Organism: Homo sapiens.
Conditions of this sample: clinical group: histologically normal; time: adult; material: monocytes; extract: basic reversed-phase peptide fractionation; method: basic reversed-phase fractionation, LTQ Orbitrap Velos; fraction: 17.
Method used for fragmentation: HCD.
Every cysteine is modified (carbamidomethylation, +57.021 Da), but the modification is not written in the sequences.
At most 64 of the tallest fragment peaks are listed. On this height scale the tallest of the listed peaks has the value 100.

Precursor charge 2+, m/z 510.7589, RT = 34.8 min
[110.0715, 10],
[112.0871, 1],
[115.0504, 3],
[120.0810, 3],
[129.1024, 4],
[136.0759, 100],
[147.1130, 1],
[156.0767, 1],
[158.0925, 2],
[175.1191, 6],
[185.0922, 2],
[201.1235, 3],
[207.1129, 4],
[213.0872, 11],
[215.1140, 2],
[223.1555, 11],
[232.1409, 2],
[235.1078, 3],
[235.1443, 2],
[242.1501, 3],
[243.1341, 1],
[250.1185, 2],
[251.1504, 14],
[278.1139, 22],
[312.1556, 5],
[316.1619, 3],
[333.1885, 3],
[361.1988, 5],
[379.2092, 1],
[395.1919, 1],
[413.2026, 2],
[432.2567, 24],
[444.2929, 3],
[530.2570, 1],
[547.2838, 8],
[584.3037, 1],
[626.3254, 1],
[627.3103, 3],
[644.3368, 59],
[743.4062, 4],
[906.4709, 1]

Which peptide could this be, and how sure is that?
[Carbamyl]-AYVPDVTGR
Assignment confidence: 99%

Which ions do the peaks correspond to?
immonium R-NH3 at 112.0871, b_1+ at 115.0504, immonium Y at 136.0759, y_1-NH3+ at 158.0925, y_1+ at 175.1191, PD-CO internal at 185.0922, VT internal at 201.1235, PD internal at 213.0872, y_2-NH3+ at 215.1140, y_2+ at 232.1409, a_2+ at 250.1185, b_2+ at 278.1139, VPD internal at 312.1556, y_3-NH3+ at 316.1619, y_3+ at 333.1885, PDVT internal at 413.2026, y_4+ at 432.2567, y_5-NH3+ at 530.2570, y_5+ at 547.2838, y_6-H2O+ at 626.3254, y_6-NH3+ at 627.3103, y_6+ at 644.3368, y_7+ at 743.4062, y_8+ at 906.4709

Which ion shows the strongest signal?
At m/z 136.0759 the ion is immonium Y, which denotes the immonium ion of tyrosine.

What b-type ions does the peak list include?
b1 and b2.